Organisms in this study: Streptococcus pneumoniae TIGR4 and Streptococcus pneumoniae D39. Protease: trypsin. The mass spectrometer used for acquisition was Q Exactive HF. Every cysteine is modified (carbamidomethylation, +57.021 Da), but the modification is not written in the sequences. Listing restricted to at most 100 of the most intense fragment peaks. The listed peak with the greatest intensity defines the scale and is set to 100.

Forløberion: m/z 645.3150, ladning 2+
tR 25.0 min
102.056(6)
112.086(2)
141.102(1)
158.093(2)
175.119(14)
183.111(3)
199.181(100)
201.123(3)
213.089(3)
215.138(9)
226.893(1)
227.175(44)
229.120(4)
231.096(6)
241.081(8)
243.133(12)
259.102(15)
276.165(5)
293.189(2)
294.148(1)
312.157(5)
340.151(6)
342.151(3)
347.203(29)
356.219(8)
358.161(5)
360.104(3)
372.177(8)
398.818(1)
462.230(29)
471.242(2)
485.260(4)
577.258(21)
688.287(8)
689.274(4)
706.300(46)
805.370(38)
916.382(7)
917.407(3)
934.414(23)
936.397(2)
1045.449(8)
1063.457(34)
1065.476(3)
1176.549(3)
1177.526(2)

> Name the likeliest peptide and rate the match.
LLEEVEDDATR 0.99

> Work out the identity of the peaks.
102.056 immonium E, 112.086 immonium R-NH3, 158.093 y1-NH3, 175.119 y1, 199.181 a2, 201.123 internal EV-CO, 215.138 internal LE-CO, 227.175 b2, 229.120 internal EV, 243.133 internal LE, 276.165 y2, 340.151 internal EEV-H2O, 347.203 y3, 356.219 b3, 358.161 internal EEV, 360.104 internal EDD, 372.177 internal LEE, 462.230 y4, 471.242 internal LEEV, 485.260 b4, 577.258 y5, 688.287 y6-H2O, 689.274 y6-NH3, 706.300 y6, 805.370 y7, 934.414 y8, 1045.449 y9-H2O, 1063.457 y9, 1176.549 y10

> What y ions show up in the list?
y1, y2, y3, y4, y5, y6, y7, y8, y9 and y10.